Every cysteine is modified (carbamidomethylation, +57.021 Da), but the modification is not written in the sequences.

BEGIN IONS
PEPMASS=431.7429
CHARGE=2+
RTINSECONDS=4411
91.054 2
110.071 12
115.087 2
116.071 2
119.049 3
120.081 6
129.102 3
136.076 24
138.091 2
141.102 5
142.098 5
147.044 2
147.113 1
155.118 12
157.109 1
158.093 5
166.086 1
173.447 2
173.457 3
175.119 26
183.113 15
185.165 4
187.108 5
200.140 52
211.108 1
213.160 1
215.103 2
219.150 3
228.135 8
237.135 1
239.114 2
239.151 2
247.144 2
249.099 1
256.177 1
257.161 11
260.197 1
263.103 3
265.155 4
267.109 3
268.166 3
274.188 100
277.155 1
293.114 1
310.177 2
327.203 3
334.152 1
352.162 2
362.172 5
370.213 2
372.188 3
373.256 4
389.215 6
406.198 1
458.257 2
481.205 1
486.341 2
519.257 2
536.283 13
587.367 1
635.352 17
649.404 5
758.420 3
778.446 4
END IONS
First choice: NLVFDVR
Match probability: 99%
Next best: n/a
Formula: C39H63N11O11
Calculated mass: 861.4709 Da
Error: +0.5 ppm
Bonds covered: 5 of 6
Protein's organism: Fusobacterium nucleatum
Observed mass: 861.471 Da
Peak assignments:
* 120.08 = immonium F
* 157.11 = y1-H2O
* 158.09 = y1-NH3
* 175.12 = y1
* 185.17 = internal LV-CO
* 187.11 = internal DV-CO
* 200.14 = a2
* 211.11 = b2-NH3
* 213.16 = internal LV
* 215.10 = internal DV
* 219.15 = internal VF-CO
* 228.14 = b2
* 247.14 = internal VF
* 256.18 = y2-H2O
* 257.16 = y2-NH3
* 263.10 = internal FD
* 274.19 = y2
* 310.18 = b3-NH3
* 327.20 = b3
* 362.17 = internal VFD
* 372.19 = y3-NH3
* 389.22 = y3
* 519.26 = y4-NH3
* 536.28 = y4
* 635.35 = y5
Further peaks fit a co-eluting peptide: YDVHEYLVVR (3+), giving y3 373.26, y4 486.34, y5 649.40, y6 778.45

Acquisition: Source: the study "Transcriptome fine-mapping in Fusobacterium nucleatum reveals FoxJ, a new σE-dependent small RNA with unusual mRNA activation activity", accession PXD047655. This sample is of Fusobacterium nucleatum subsp. nucleatum ATCC 23726 origin. Recorded for this sample: strain: ATCC 23726; material: cells; genome: NZ_CP028109.1. Proteolysis: trypsin. These are HCD spectra acquired on Orbitrap Fusion.